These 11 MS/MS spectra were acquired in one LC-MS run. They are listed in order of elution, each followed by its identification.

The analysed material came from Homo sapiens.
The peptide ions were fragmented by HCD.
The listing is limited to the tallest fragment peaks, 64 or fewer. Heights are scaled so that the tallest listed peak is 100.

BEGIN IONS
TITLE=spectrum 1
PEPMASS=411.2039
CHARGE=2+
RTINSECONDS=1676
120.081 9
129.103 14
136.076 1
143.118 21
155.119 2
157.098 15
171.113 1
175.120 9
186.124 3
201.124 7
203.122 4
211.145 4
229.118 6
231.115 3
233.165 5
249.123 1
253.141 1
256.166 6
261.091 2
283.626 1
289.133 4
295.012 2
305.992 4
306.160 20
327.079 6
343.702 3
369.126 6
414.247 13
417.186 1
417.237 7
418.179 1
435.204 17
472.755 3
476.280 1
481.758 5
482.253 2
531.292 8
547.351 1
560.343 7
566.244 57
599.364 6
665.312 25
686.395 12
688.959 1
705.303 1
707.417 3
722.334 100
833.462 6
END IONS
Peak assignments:
722.33 → y6
566.24 → y4
665.31 → y5
306.16 → y2
435.20 → y3
157.10 → b2
129.10 → a2
175.12 → y1
256.17 → b3
289.13 → y2-NH3
203.12 → int. VM-CO
231.12 → int. VM
261.09 → int. ME
283.63 → y4(2+)
418.18 → y3-NH3
705.30 → y6-NH3
First choice: VGVMEMR
Conf.: 99%
Calculated monoisotopic mass: 820.3935 Da
Cleavages seen: 6 of 6
Species: Homo sapiens

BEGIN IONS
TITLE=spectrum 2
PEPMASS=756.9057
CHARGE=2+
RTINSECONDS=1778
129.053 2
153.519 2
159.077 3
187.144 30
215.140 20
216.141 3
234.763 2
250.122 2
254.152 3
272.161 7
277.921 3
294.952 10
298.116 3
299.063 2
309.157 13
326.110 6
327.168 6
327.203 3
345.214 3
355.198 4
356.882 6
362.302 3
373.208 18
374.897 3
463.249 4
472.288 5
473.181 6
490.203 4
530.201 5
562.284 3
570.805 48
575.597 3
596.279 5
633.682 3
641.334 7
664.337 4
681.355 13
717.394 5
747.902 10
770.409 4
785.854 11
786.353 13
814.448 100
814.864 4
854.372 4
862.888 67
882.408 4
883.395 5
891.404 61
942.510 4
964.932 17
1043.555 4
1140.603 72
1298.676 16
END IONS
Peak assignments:
814.45 → y8
1140.60 → y11
570.81 → y11(2+)
187.14 → a2
215.14 → b2
373.21 → b4
1298.68 → y13
309.16 → int. PTQ-H2O
681.36 → b7-H2O
747.90 → precursor-H2O(2+)
272.16 → b3
641.33 → y13-NH3(2+)
327.17 → int. PTQ
472.29 → y4
717.39 → y7
942.51 → y9
1043.56 → y10
463.25 → y9-NH3(2+)
355.20 → b4-H2O
345.21 → a4
216.14 → b2 isotope
562.28 → y11-NH3(2+)
254.15 → b3-H2O
159.08 → int. GT
First choice: TLGTPTQPGSTPRIS
Conf.: 99%
Calculated monoisotopic mass: 1511.7944 Da
Cleavages seen: 8 of 14
Species: Homo sapiens

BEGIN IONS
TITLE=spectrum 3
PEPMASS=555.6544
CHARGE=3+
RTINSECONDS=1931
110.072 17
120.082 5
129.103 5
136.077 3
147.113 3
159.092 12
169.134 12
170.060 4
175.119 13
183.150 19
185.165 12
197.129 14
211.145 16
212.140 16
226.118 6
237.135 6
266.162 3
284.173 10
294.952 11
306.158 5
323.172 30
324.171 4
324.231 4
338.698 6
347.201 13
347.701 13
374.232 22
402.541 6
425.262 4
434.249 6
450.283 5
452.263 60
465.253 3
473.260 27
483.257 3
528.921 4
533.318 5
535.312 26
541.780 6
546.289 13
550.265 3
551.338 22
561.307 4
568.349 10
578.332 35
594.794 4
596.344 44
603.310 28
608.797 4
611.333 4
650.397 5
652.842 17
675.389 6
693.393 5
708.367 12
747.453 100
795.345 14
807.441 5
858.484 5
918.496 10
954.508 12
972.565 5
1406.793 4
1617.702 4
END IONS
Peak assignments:
747.45 → y7
452.26 → y4
596.34 → b7
578.33 → b7-H2O
323.17 → int. PPQ
535.31 → y10(2+)
374.23 → y7(2+)
551.34 → y5
183.15 → a2
110.07 → imm H
211.15 → b2
197.13 → int. PV
169.13 → int. PV-CO
284.17 → y2
918.50 → b10
568.35 → a7
226.12 → int. PQ
675.39 → b8-H2O
434.25 → y4-H2O
858.48 → y8-NH3
693.39 → b8
306.16 → int. PAH
650.40 → y6
129.10 → y1-H2O
972.57 → y9
324.23 → b3
266.16 → y2-H2O
147.11 → y1
First choice: PLLAGGSPPQPVVPAHK
Conf.: 99%
Calculated monoisotopic mass: 1663.9410 Da
Cleavages seen: 10 of 16
Species: Homo sapiens

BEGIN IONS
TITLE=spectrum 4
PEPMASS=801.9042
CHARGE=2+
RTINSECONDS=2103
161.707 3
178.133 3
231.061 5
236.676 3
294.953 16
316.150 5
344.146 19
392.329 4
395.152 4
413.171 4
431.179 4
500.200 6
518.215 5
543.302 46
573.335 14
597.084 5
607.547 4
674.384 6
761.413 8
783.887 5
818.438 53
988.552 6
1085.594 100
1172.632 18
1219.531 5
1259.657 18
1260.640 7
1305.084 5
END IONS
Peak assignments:
1085.59 → y11
818.44 → y8
543.30 → y11(2+)
344.15 → b3
1259.66 → y13
1172.63 → y12
573.34 → y5
761.41 → y7
988.55 → y10
500.20 → b5-H2O
674.38 → y6
316.15 → a3
518.22 → b5
231.06 → b2
431.18 → b4
413.17 → b4-H2O
First choice: DDISSPGLGSTPLTSR
Conf.: 99%
Calculated monoisotopic mass: 1601.7897 Da
Cleavages seen: 9 of 15
Species: Homo sapiens

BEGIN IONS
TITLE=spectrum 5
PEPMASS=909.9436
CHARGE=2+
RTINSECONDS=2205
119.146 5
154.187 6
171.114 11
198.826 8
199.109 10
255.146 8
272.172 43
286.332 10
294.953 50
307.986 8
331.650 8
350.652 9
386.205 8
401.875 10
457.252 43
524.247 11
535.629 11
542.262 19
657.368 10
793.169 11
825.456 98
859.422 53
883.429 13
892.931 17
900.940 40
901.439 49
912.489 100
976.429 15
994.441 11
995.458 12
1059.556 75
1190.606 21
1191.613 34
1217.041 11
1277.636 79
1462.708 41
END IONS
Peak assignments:
912.49 → y9
825.46 → y8
1277.64 → y12
1059.56 → y10
859.42 → y17(2+)
901.44 → precursor-NH3(2+)
457.25 → y4
272.17 → y2
1462.71 → y14
900.94 → precursor-H2O(2+)
1190.61 → y11
542.26 → b6
976.43 → b10-H2O
994.44 → b10
171.11 → a2
524.25 → b6-H2O
199.11 → b2
657.37 → y6
386.21 → int. SIGQ
255.15 → y2-NH3
First choice: TPGTGQSMFSPASIGQPR
Conf.: 99%
Calculated monoisotopic mass: 1817.8730 Da
Cleavages seen: 11 of 17
Species: Homo sapiens

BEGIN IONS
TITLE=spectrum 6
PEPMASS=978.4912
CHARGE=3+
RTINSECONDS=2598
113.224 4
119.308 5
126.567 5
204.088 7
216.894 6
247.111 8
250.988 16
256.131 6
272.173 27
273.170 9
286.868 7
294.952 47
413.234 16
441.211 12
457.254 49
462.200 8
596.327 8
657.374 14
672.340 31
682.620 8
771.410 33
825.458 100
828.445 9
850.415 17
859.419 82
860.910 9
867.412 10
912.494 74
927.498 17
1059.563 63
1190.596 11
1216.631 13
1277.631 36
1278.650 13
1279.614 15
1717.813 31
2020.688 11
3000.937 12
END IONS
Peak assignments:
825.46 → y8
859.42 → y17(2+)
912.49 → y9
1059.56 → y10
457.25 → y4
1277.63 → y12
771.41 → b7
672.34 → b6
1717.81 → y17
272.17 → y2
927.50 → b9
850.42 → y17-H2O(2+)
413.23 → y8(2+)
657.37 → y6
1216.63 → b12
441.21 → int. PGTGQ
1190.60 → y11
462.20 → b4
247.11 → b2
256.13 → int. TPG
First choice: VM[Oxidation]QSPLVGVTSTPGTGQSMFSPASIGQPR
Conf.: 99%
Calculated monoisotopic mass: 2932.4423 Da
Cleavages seen: 14 of 28
Species: Homo sapiens

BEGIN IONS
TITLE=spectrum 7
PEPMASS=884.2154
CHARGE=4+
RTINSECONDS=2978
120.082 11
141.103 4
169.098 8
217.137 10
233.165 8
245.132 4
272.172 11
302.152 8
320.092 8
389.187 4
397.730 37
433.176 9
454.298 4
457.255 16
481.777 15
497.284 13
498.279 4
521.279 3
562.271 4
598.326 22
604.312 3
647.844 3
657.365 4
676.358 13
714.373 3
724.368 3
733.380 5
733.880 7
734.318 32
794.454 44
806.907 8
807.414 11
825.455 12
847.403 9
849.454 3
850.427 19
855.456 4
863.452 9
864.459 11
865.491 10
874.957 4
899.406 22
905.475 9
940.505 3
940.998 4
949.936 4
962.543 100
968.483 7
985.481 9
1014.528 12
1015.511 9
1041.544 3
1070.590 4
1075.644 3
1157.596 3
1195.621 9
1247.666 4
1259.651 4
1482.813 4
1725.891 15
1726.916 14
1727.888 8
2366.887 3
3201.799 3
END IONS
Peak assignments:
962.54 → y9
794.45 → y7
397.73 → y7(2+)
598.33 → y5
481.78 → y9(2+)
1725.89 → b17
497.28 → y4
807.41 → b16(2+) isotope
272.17 → y2
120.08 → imm F
217.14 → a2
865.49 → y8
433.18 → int. LM[Oxidation]GD
863.45 → b17(2+)
320.09 → int. M[Oxidation]GD
302.15 → b3
806.91 → b16(2+)
169.10 → int. PA
733.88 → b15(2+) isotope
733.38 → b15(2+)
562.27 → int. PGFLM[Oxidation]
141.10 → int. PA-CO
389.19 → b4
1247.67 → y12
245.13 → b2
940.51 → b19(2+)
1075.64 → y10
724.37 → b15-H2O(2+)
First choice: MLGSPTSPKPGVNAQFLPGFLM[Oxidation]GDLPAPVTPQPR
Conf.: 90%
Calculated monoisotopic mass: 3532.8211 Da
Cleavages seen: 15 of 33
Species: Homo sapiens

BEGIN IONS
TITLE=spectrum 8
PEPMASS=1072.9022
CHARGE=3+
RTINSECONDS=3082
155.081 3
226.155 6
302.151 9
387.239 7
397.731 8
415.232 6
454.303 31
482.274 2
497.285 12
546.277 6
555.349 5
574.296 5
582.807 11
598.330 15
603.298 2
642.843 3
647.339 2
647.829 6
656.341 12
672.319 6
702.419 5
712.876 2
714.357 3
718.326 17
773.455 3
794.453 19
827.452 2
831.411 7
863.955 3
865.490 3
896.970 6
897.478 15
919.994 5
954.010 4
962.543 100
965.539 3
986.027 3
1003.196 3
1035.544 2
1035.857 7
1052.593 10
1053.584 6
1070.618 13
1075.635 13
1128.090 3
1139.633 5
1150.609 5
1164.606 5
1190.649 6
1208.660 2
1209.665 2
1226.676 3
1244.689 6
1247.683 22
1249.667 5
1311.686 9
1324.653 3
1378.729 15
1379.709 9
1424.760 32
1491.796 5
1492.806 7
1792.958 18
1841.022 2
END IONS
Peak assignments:
962.54 → y9
1424.76 → b14
1247.68 → y12
794.45 → y7
1792.96 → y17
598.33 → b6
1378.73 → y13
1075.64 → y10
656.34 → b13(2+)
497.29 → y4
582.81 → b12(2+)
302.15 → int. PGF
1311.69 → b13
397.73 → y7(2+)
1492.81 → y14 isotope
896.97 → y17(2+)
1190.65 → y11
415.23 → int. FLPG
546.28 → int. PGFLM
226.16 → int. PK
647.83 → b13-NH3(2+)
919.99 → b18(2+)
1164.61 → b12
574.30 → b12-NH3(2+)
1491.80 → y14
865.49 → y8
1128.09 → b22(2+)
155.08 → int. PG
712.88 → b14(2+)
647.34 → b13-H2O(2+)
603.30 → int. PGFLMG
First choice: SPTSPKPGVNAQFLPGFLMGDLPAPVTPQPR
Conf.: 90%
Calculated monoisotopic mass: 3215.6801 Da
Cleavages seen: 13 of 30
Species: Homo sapiens

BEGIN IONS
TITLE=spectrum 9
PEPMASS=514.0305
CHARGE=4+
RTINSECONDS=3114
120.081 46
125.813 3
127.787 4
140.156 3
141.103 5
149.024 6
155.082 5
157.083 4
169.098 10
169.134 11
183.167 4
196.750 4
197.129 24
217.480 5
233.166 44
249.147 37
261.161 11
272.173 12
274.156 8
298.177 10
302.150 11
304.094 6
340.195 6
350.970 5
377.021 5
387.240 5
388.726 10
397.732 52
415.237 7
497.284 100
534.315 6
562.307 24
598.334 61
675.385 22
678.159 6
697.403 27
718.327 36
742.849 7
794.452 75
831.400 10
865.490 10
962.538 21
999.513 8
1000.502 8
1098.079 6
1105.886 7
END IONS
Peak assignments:
497.28 → y4
794.45 → y7
598.33 → y5
397.73 → y7(2+)
120.08 → imm F
233.17 → a2
249.15 → y4(2+)
697.40 → y6
197.13 → int. PV
562.31 → b5
675.39 → b6
962.54 → y9
272.17 → y2
302.15 → int. PGF
261.16 → b2
169.13 → int. PV-CO
298.18 → int. PVT
388.73 → y7-H2O(2+)
169.10 → int. PA
865.49 → y8
415.24 → b4
340.20 → y6-H2O(2+)
387.24 → a4
155.08 → int. PG
141.10 → int. PA-CO
First choice: FLPGFLMGDLPAPVTPQPR
Conf.: 99%
Calculated monoisotopic mass: 2052.0867 Da
Cleavages seen: 11 of 18
Species: Homo sapiens

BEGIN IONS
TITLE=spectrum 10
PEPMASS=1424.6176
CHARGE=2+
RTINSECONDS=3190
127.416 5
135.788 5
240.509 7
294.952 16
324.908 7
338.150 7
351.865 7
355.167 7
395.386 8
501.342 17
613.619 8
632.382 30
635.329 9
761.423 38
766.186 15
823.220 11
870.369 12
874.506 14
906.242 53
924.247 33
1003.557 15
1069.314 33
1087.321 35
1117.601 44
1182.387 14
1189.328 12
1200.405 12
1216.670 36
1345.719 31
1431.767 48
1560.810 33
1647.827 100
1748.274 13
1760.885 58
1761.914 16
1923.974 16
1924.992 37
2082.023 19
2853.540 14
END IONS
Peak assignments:
1647.83 → y14
1760.89 → y15
1431.77 → y12
1117.60 → y9
761.42 → y6
1216.67 → y10
1560.81 → y13
632.38 → y5
2082.02 → y18
501.34 → y4
1923.97 → y16
1003.56 → y8
874.51 → y7
First choice: GC[Carbamidomethyl]EC[Carbamidomethyl]EMGTYLSESQVNEIEMQLLK
Conf.: 90%
Calculated monoisotopic mass: 2847.2435 Da
Cleavages seen: 13 of 23
Species: Homo sapiens

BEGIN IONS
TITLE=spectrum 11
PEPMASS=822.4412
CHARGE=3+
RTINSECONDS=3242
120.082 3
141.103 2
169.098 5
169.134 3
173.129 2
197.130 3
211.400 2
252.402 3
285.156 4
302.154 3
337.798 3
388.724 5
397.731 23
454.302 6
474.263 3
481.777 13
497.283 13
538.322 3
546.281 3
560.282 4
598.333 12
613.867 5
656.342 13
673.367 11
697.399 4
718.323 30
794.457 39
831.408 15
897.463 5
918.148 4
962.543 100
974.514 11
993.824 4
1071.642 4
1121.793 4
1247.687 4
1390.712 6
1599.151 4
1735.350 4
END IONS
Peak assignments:
962.54 → y9
794.46 → y7
397.73 → y7(2+)
497.28 → y4
481.78 → y9(2+)
656.34 → b6-NH3
598.33 → y5
974.51 → b9
673.37 → b6
388.72 → y7-H2O(2+)
169.10 → int. PA
697.40 → y6
285.16 → b3
560.28 → b5
1247.69 → y12
538.32 → y10(2+)
197.13 → int. PV
120.08 → imm F
302.15 → int. PGF
169.13 → int. PV-CO
141.10 → int. PA-CO
First choice: VNAQFLPGFLMGDLPAPVTPQPR
Conf.: 99%
Calculated monoisotopic mass: 2464.2937 Da
Cleavages seen: 11 of 22
Species: Homo sapiens